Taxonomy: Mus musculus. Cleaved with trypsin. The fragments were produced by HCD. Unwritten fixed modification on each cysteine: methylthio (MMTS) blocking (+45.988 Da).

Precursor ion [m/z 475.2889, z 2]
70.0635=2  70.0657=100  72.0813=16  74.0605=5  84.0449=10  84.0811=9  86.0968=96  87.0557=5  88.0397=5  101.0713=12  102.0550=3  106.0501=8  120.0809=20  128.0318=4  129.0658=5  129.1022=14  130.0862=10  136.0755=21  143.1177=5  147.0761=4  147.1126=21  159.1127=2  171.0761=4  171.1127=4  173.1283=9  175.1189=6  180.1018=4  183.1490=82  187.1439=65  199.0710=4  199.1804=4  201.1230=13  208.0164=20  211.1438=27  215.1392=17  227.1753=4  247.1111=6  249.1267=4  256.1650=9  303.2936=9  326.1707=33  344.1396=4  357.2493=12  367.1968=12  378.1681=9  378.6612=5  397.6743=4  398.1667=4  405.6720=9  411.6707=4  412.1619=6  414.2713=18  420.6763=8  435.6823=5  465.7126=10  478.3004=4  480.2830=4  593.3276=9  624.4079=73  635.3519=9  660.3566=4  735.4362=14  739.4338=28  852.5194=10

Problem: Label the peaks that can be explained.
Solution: 147.1126 -> y1+ +K, 357.2493 -> y3+ +PL, 414.2713 -> y4+ +G, 624.4079 -> y6+ +PL, 739.4338 -> y7+ +D, 852.5194 -> y8+ +L, 211.1438 -> b2+ +PL, 326.1707 -> b3+ +D, 593.3276 -> b6+ +PLG, 129.1022 -> y1-H2O+, 130.0862 -> y1-NH3+, 183.1490 -> a2+, 143.1177 -> internal LG-CO, 171.1127 -> internal LG, 478.3004 -> internal PLGPL, 70.0657 -> imm(P), 84.0811 -> imm(K-NH3), 86.0968 -> imm(L/I), 88.0397 -> imm(D)

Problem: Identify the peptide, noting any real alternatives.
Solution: PLDPLGPLK
Probability correct: 85%
Alternative assignments: TIAALIYGK (prob. 10%)
The fragments do not clearly separate these candidates.

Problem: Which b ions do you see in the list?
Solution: b2, b3 and b6.

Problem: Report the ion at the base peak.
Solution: m/z 70.0657 is assigned as imm(P), that is, the immonium ion of proline.

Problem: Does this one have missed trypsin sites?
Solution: No missed sites.